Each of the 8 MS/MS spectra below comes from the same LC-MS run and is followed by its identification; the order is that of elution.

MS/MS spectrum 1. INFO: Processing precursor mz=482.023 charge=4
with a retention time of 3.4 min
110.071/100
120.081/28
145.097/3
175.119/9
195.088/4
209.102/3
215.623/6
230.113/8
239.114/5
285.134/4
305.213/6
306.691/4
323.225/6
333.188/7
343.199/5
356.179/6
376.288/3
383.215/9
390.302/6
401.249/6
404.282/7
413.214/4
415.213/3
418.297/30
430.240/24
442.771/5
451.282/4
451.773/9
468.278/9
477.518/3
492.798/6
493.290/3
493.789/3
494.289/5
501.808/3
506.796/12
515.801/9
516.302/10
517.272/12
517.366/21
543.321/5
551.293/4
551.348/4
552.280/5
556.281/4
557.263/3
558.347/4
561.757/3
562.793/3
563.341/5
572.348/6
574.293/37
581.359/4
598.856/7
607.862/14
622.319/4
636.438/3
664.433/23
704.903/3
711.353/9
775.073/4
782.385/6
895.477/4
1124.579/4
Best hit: [TMTpro]-LVFHTQLAHGSPTGR
P(correct): 0.99
Cleavages seen: 13 of 14
What each peak is:
110.071/100 <imm(H)>
120.081/28 <imm(F)>
145.097/3 <?>
175.119/9 <y1>
195.088/4 <int(HG)>
209.102/3 <int(AH)>
215.623/6 <y4++>
230.113/8 <int(TQ)>
239.114/5 <int(HT)>
285.134/4 <int(FH)>
305.213/6 <intact tag>
306.691/4 <?>
323.225/6 <?>
333.188/7 <y3>
343.199/5 <int(TQL)>
356.179/6 <y7++>
376.288/3 <?>
383.215/9 <?>
390.302/6 <a1>
401.249/6 <b4++>
404.282/7 <?>
413.214/4 <y4-NH3>
415.213/3 <?>
418.297/30 <b1>
430.240/24 <y4>
442.771/5 <b5-H2O++>
451.282/4 <?>
451.773/9 <b5++>
468.278/9 <?>
477.518/3 <precursor-H2O++++>
492.798/6 <?>
493.290/3 <?>
493.789/3 <?>
494.289/5 <?>
501.808/3 <?>
506.796/12 <b6-H2O++>
515.801/9 <b6++>
516.302/10 <b6++ 13C>
517.272/12 <y5>
517.366/21 <b2>
543.321/5 <?>
551.293/4 <?>
551.348/4 <?>
552.280/5 <?>
556.281/4 <y6-H2O>
557.263/3 <y6-NH3>
558.347/4 <?>
561.757/3 <?>
562.793/3 <y11++>
563.341/5 <b7-H2O++>
572.348/6 <b7++>
574.293/37 <y6>
581.359/4 <?>
598.856/7 <b8-H2O++>
607.862/14 <b8++>
622.319/4 <y12-H2O++>
636.438/3 <a3>
664.433/23 <b3>
704.903/3 <b10++>
711.353/9 <y7>
775.073/4 <?>
782.385/6 <y8>
895.477/4 <y9>
1124.579/4 <y11>

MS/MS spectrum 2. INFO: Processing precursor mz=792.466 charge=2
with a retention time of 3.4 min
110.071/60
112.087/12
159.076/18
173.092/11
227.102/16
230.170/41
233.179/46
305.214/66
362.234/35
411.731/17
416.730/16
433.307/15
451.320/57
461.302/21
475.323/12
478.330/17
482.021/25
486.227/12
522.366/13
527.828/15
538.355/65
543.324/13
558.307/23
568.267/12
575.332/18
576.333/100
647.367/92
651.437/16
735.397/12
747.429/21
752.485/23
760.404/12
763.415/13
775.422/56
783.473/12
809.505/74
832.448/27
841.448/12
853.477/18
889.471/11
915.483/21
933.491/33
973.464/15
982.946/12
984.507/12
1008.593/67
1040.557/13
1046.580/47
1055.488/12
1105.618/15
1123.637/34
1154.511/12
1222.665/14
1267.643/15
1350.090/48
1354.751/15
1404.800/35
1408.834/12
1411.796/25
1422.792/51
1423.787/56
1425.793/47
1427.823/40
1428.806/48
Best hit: [TMTpro]-GVDAQGTLSK[TMTpro]
P(correct): 0.99
Cleavages seen: 9 of 9
What each peak is:
110.071/60 <?>
112.087/12 <?>
159.076/18 <int(GT)>
173.092/11 <?>
227.102/16 <?>
230.170/41 <?>
233.179/46 <?>
305.214/66 <intact tag>
362.234/35 <b1>
411.731/17 <?>
416.730/16 <?>
433.307/15 <a2>
451.320/57 <y1>
461.302/21 <b2>
475.323/12 <?>
478.330/17 <?>
482.021/25 <?>
486.227/12 <?>
522.366/13 <?>
527.828/15 <?>
538.355/65 <y2>
543.324/13 <?>
558.307/23 <?>
568.267/12 <?>
575.332/18 <?>
576.333/100 <b3>
647.367/92 <b4>
651.437/16 <y3>
735.397/12 <?>
747.429/21 <a5>
752.485/23 <y4>
760.404/12 <?>
763.415/13 <?>
775.422/56 <b5>
783.473/12 <precursor-H2O++>
809.505/74 <y5>
832.448/27 <b6>
841.448/12 <?>
853.477/18 <?>
889.471/11 <?>
915.483/21 <b7-H2O>
933.491/33 <b7>
973.464/15 <?>
982.946/12 <?>
984.507/12 <?>
1008.593/67 <y7>
1040.557/13 <?>
1046.580/47 <b8>
1055.488/12 <?>
1105.618/15 <y8-H2O>
1123.637/34 <y8>
1154.511/12 <?>
1222.665/14 <?>
1267.643/15 <?>
1350.090/48 <?>
1354.751/15 <?>
1404.800/35 <?>
1408.834/12 <?>
1411.796/25 <?>
1422.792/51 <?>
1423.787/56 <?>
1425.793/47 <?>
1427.823/40 <?>
1428.806/48 <?>

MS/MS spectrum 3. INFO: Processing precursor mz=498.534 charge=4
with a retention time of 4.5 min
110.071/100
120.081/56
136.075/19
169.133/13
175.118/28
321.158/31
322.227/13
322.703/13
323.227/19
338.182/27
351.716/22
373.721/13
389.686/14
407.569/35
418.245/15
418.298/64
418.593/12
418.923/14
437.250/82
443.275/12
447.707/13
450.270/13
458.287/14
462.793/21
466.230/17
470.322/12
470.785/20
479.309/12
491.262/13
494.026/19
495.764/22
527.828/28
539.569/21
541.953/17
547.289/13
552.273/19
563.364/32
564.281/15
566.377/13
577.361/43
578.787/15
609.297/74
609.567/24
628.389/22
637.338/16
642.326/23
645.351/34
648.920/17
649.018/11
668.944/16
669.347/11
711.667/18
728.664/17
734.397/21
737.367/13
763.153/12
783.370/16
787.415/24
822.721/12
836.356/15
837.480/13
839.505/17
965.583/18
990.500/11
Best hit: [TMTpro]-LFHVRPVTQGDVYR
P(correct): 0.99
Cleavages seen: 10 of 13
What each peak is:
110.071/100 <imm(H)>
120.081/56 <imm(F)>
136.075/19 <imm(Y)>
169.133/13 <?>
175.118/28 <y1>
321.158/31 <y2-NH3>
322.227/13 <?>
322.703/13 <?>
323.227/19 <?>
338.182/27 <y2>
351.716/22 <b3++>
373.721/13 <?>
389.686/14 <?>
407.569/35 <?>
418.245/15 <?>
418.298/64 <b1>
418.593/12 <?>
418.923/14 <b8+++>
437.250/82 <y3>
443.275/12 <?>
447.707/13 <?>
450.270/13 <?>
458.287/14 <?>
462.793/21 <?>
466.230/17 <?>
470.322/12 <?>
470.785/20 <b5-NH3++>
479.309/12 <?>
491.262/13 <?>
494.026/19 <precursor-H2O++++>
495.764/22 <?>
527.828/28 <b6++>
539.569/21 <?>
541.953/17 <?>
547.289/13 <?>
552.273/19 <y4>
563.364/32 <?>
564.281/15 <?>
566.377/13 <?>
577.361/43 <b7++>
578.787/15 <?>
609.297/74 <y5>
609.567/24 <?>
628.389/22 <?>
637.338/16 <?>
642.326/23 <?>
645.351/34 <y11++>
648.920/17 <?>
649.018/11 <?>
668.944/16 <?>
669.347/11 <?>
711.667/18 <?>
728.664/17 <?>
734.397/21 <?>
737.367/13 <?>
763.153/12 <?>
783.370/16 <?>
787.415/24 <y13++>
822.721/12 <?>
836.356/15 <?>
837.480/13 <?>
839.505/17 <?>
965.583/18 <?>
990.500/11 <?>

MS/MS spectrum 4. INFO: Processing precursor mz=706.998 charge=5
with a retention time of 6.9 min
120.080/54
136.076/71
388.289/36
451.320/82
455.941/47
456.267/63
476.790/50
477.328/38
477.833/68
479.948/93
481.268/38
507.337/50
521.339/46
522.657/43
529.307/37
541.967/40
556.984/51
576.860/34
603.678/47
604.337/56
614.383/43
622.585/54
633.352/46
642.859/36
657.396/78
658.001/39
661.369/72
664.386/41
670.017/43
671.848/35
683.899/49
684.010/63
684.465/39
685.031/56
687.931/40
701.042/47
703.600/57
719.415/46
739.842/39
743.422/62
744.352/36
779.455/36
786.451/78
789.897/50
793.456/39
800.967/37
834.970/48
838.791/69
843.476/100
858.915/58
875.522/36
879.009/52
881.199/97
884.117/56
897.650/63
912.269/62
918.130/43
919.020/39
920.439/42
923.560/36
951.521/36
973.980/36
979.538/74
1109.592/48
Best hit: [TMTpro]-K[TMTpro]LYHSEAFTVNFGDTEEAK[TMTpro]K[TMTpro]
P(correct): 0.90
Cleavages seen: 8 of 19
What each peak is:
120.080/54 <imm(F)>
136.076/71 <imm(Y)>
388.289/36 <?>
451.320/82 <y1>
455.941/47 <?>
456.267/63 <b6+++>
476.790/50 <?>
477.328/38 <?>
477.833/68 <y3++>
479.948/93 <b7+++>
481.268/38 <?>
507.337/50 <b3++>
521.339/46 <?>
522.657/43 <?>
529.307/37 <?>
541.967/40 <?>
556.984/51 <?>
576.860/34 <?>
603.678/47 <?>
604.337/56 <?>
614.383/43 <?>
622.585/54 <?>
633.352/46 <?>
642.859/36 <?>
657.396/78 <y6++>
658.001/39 <?>
661.369/72 <?>
664.386/41 <?>
670.017/43 <?>
671.848/35 <?>
683.899/49 <b6++>
684.010/63 <?>
684.465/39 <?>
685.031/56 <?>
687.931/40 <?>
701.042/47 <?>
703.600/57 <precursor-NH3^5>
719.415/46 <b7++>
739.842/39 <?>
743.422/62 <y8++>
744.352/36 <?>
779.455/36 <?>
786.451/78 <?>
789.897/50 <?>
793.456/39 <?>
800.967/37 <?>
834.970/48 <b9-NH3++>
838.791/69 <?>
843.476/100 <b9++>
858.915/58 <?>
875.522/36 <?>
879.009/52 <?>
881.199/97 <?>
884.117/56 <?>
897.650/63 <?>
912.269/62 <?>
918.130/43 <?>
919.020/39 <?>
920.439/42 <?>
923.560/36 <?>
951.521/36 <?>
973.980/36 <?>
979.538/74 <?>
1109.592/48 <b14++>

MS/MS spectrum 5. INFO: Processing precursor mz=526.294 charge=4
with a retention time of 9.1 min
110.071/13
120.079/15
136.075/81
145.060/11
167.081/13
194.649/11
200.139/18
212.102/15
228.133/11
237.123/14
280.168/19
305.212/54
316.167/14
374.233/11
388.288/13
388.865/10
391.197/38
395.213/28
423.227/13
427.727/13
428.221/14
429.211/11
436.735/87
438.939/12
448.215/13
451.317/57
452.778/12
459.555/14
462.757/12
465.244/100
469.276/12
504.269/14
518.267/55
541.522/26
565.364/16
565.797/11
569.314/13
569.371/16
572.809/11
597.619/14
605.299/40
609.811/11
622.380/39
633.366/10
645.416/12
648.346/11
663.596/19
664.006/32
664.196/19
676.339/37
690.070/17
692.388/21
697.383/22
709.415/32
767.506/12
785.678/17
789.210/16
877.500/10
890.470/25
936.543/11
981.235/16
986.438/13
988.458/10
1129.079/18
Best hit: [TMTpro]-C[Carbamidomethyl]PNLTYLNLSGNK[TMTpro]
P(correct): 0.99
Cleavages seen: 8 of 12
What each peak is:
110.071/13 <?>
120.079/15 <?>
136.075/81 <imm(Y)>
145.060/11 <?>
167.081/13 <?>
194.649/11 <?>
200.139/18 <?>
212.102/15 <?>
228.133/11 <?>
237.123/14 <?>
280.168/19 <?>
305.212/54 <intact tag>
316.167/14 <?>
374.233/11 <?>
388.288/13 <?>
388.865/10 <?>
391.197/38 <int(YLN)>
395.213/28 <?>
423.227/13 <?>
427.727/13 <?>
428.221/14 <?>
429.211/11 <?>
436.735/87 <?>
438.939/12 <?>
448.215/13 <?>
451.317/57 <y1>
452.778/12 <?>
459.555/14 <?>
462.757/12 <?>
465.244/100 <b1>
469.276/12 <?>
504.269/14 <?>
518.267/55 <?>
541.522/26 <?>
565.364/16 <y2>
565.797/11 <?>
569.314/13 <?>
569.371/16 <?>
572.809/11 <?>
597.619/14 <?>
605.299/40 <?>
609.811/11 <?>
622.380/39 <y3>
633.366/10 <?>
645.416/12 <?>
648.346/11 <a3>
663.596/19 <?>
664.006/32 <?>
664.196/19 <?>
676.339/37 <b3>
690.070/17 <?>
692.388/21 <y4-NH3>
697.383/22 <?>
709.415/32 <y4>
767.506/12 <?>
785.678/17 <?>
789.210/16 <?>
877.500/10 <?>
890.470/25 <b5>
936.543/11 <y6>
981.235/16 <?>
986.438/13 <?>
988.458/10 <?>
1129.079/18 <?>

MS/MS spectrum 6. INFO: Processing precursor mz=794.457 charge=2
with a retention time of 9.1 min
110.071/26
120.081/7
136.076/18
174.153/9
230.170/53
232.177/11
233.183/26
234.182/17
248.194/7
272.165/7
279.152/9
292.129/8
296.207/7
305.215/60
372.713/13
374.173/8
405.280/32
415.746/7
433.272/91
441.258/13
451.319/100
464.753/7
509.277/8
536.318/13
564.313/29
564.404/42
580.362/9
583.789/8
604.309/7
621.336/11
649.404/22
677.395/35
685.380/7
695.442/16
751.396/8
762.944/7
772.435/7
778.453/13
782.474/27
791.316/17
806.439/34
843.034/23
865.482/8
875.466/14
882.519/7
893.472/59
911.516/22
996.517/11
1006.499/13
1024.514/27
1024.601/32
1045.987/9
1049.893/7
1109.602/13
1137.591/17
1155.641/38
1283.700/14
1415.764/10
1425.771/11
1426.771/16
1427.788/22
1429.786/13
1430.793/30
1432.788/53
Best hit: [TMTpro]-IDLC[Carbamidomethyl]SMLK[TMTpro]
P(correct): 0.90
Cleavages seen: 4 of 7
What each peak is:
110.071/26 <?>
120.081/7 <?>
136.076/18 <?>
174.153/9 <?>
230.170/53 <?>
232.177/11 <?>
233.183/26 <?>
234.182/17 <?>
248.194/7 <?>
272.165/7 <?>
279.152/9 <?>
292.129/8 <?>
296.207/7 <?>
305.215/60 <intact tag>
372.713/13 <?>
374.173/8 <?>
405.280/32 <?>
415.746/7 <?>
433.272/91 <?>
441.258/13 <?>
451.319/100 <y1>
464.753/7 <?>
509.277/8 <?>
536.318/13 <?>
564.313/29 <?>
564.404/42 <y2>
580.362/9 <?>
583.789/8 <?>
604.309/7 <?>
621.336/11 <?>
649.404/22 <?>
677.395/35 <?>
685.380/7 <?>
695.442/16 <y3>
751.396/8 <?>
762.944/7 <?>
772.435/7 <?>
778.453/13 <?>
782.474/27 <y4>
791.316/17 <?>
806.439/34 <b4>
843.034/23 <?>
865.482/8 <?>
875.466/14 <b5-H2O>
882.519/7 <?>
893.472/59 <b5>
911.516/22 <?>
996.517/11 <a6>
1006.499/13 <b6-H2O>
1024.514/27 <b6>
1024.601/32 <?>
1045.987/9 <?>
1049.893/7 <?>
1109.602/13 <a7>
1137.591/17 <b7>
1155.641/38 <?>
1283.700/14 <?>
1415.764/10 <?>
1425.771/11 <?>
1426.771/16 <?>
1427.788/22 <?>
1429.786/13 <?>
1430.793/30 <?>
1432.788/53 <?>

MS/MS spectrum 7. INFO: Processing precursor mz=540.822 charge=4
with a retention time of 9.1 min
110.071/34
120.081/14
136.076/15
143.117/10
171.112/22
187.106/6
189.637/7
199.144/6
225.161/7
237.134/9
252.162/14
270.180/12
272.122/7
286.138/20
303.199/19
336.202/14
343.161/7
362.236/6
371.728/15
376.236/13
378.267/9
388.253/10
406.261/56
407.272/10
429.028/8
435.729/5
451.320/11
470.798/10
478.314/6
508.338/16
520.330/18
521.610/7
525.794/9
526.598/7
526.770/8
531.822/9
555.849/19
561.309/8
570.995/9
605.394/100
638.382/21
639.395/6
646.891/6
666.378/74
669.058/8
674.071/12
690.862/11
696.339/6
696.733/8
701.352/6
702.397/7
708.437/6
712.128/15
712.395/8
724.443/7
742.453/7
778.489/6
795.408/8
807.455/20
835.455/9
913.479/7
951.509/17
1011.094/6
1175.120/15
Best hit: [TMTpro]-TPYLGDVAVVVHPGK[TMTpro]
P(correct): 0.99
Cleavages seen: 10 of 14
What each peak is:
110.071/34 <imm(H)>
120.081/14 <?>
136.076/15 <imm(Y)>
143.117/10 <int(LG-CO)>
171.112/22 <int(LG)>
187.106/6 <?>
189.637/7 <?>
199.144/6 <int(VV)>
225.161/7 <?>
237.134/9 <int(VH)>
252.162/14 <?>
270.180/12 <int(VAV)>
272.122/7 <int(GDV)>
286.138/20 <int(LGD)>
303.199/19 <y3++>
336.202/14 <int(VVH)>
343.161/7 <int(GDVA)>
362.236/6 <?>
371.728/15 <y4++>
376.236/13 <?>
378.267/9 <a1>
388.253/10 <?>
406.261/56 <b1>
407.272/10 <?>
429.028/8 <?>
435.729/5 <?>
451.320/11 <y1>
470.798/10 <y6++>
478.314/6 <?>
508.338/16 <y2>
520.330/18 <y7++>
521.610/7 <?>
525.794/9 <?>
526.598/7 <?>
526.770/8 <?>
531.822/9 <?>
555.849/19 <y8++>
561.309/8 <?>
570.995/9 <?>
605.394/100 <y3>
638.382/21 <a3>
639.395/6 <?>
646.891/6 <?>
666.378/74 <b3>
669.058/8 <?>
674.071/12 <?>
690.862/11 <?>
696.339/6 <?>
696.733/8 <?>
701.352/6 <?>
702.397/7 <?>
708.437/6 <?>
712.128/15 <?>
712.395/8 <?>
724.443/7 <y4-H2O>
742.453/7 <y4>
778.489/6 <?>
795.408/8 <?>
807.455/20 <?>
835.455/9 <?>
913.479/7 <?>
951.509/17 <b6>
1011.094/6 <?>
1175.120/15 <?>

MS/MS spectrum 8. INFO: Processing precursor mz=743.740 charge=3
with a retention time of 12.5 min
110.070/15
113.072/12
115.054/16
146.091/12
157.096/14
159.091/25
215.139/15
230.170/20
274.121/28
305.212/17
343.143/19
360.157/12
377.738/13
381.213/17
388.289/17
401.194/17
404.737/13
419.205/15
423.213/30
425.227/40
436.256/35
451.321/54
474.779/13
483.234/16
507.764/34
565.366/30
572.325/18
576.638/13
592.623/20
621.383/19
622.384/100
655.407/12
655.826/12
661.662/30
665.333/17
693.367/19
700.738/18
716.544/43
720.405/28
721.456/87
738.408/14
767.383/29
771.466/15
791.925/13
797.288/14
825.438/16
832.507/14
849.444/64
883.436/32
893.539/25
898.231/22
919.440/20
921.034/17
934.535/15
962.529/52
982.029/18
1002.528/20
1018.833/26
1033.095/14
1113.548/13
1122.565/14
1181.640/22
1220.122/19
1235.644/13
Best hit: [TMTpro]-MLGNEIC[Carbamidomethyl]LC[Carbamidomethyl]IVGNK[TMTpro]
P(correct): 0.99
Cleavages seen: 10 of 13
What each peak is:
110.070/15 <?>
113.072/12 <?>
115.054/16 <?>
146.091/12 <?>
157.096/14 <?>
159.091/25 <?>
215.139/15 <?>
230.170/20 <?>
274.121/28 <?>
305.212/17 <?>
343.143/19 <?>
360.157/12 <?>
377.738/13 <?>
381.213/17 <?>
388.289/17 <?>
401.194/17 <?>
404.737/13 <?>
419.205/15 <?>
423.213/30 <?>
425.227/40 <?>
436.256/35 <b1>
451.321/54 <y1>
474.779/13 <?>
483.234/16 <?>
507.764/34 <?>
565.366/30 <y2>
572.325/18 <?>
576.638/13 <?>
592.623/20 <?>
621.383/19 <?>
622.384/100 <y3>
655.407/12 <?>
655.826/12 <?>
661.662/30 <?>
665.333/17 <?>
693.367/19 <?>
700.738/18 <?>
716.544/43 <?>
720.405/28 <b4>
721.456/87 <y4>
738.408/14 <?>
767.383/29 <?>
771.466/15 <?>
791.925/13 <?>
797.288/14 <?>
825.438/16 <?>
832.507/14 <?>
849.444/64 <b5>
883.436/32 <?>
893.539/25 <?>
898.231/22 <?>
919.440/20 <?>
921.034/17 <?>
934.535/15 <a6>
962.529/52 <b6>
982.029/18 <?>
1002.528/20 <?>
1018.833/26 <?>
1033.095/14 <?>
1113.548/13 <?>
1122.565/14 <b7>
1181.640/22 <?>
1220.122/19 <?>
1235.644/13 <b8>

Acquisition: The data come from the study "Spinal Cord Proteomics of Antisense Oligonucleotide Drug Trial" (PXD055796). In terms of species, the sample is from Homo sapiens. Sample details: run type: fraction series; material: spinal cord tissue; extract: high-pH reversed-phase peptide fraction; fraction: 23. The protease here was trypsin. Instrument and fragmentation method: Orbitrap Astral, HCD.